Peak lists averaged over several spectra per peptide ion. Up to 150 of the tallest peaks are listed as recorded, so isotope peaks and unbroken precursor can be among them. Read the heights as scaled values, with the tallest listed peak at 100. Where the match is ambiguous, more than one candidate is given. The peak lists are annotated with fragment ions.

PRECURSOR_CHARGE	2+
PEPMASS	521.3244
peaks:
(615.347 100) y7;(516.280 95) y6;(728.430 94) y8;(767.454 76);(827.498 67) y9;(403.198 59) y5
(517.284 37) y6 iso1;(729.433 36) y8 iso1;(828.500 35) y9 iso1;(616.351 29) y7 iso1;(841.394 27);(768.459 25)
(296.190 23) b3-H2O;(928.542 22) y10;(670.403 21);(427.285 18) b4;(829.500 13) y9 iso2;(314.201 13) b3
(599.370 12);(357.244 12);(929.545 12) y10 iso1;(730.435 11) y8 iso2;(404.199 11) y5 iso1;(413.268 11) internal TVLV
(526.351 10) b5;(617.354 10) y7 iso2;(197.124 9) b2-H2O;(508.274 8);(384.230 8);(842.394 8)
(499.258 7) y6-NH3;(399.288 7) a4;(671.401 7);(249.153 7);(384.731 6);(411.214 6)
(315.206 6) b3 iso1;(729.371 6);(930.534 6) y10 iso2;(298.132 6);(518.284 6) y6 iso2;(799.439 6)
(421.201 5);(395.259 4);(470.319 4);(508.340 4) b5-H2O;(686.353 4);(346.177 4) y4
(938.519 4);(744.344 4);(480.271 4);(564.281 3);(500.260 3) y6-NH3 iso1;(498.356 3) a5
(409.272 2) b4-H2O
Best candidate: ITVLVIGGGGR
Confidence in the match: high
Next best: -
Calculated monoisotopic mass: 1040.6342 Da
Intensity explained: 74%
Order taken from the database: G8-R11

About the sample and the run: Taxon: Zea mays. Ions fragmented via CID.